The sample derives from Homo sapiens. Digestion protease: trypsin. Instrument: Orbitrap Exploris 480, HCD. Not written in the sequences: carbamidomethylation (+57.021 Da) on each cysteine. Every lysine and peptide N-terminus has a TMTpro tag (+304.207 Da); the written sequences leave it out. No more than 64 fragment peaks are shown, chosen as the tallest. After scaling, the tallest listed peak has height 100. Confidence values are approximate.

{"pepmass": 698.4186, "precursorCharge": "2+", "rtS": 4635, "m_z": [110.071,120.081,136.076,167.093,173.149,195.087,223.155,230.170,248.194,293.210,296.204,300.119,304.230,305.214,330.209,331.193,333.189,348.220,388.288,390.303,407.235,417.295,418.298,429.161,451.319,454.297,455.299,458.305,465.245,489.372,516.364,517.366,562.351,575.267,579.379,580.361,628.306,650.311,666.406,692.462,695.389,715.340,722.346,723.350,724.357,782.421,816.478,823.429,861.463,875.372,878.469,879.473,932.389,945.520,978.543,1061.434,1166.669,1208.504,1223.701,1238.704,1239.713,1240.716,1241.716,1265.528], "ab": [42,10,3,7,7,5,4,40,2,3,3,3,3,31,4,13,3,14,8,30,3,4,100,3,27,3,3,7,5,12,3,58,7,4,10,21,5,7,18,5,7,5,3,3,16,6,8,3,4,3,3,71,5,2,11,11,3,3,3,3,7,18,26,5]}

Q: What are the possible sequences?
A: LVPSDEK
Reliability: 99%

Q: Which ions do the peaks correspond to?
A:
300.12 → internal PSD
305.21 → cleaved tag
390.30 → a1
418.30 → b1
429.16 → internal PSDE
451.32 → y1
489.37 → a2
517.37 → b2
562.35 → y2-H2O
580.36 → y2
695.39 → y3
782.42 → y4
816.48 → b5
861.46 → y5-H2O
879.47 → y5
945.52 → b6
978.54 → y6
Likely co-fragmented peptide: CYSCGEFGHIQK/3 at m/z 698.68, with y2 579.38, b2 628.31, y3 692.46, b3 715.34, b4 875.37, b5 932.39, b6 1061.43, b7 1208.50, b8 1265.53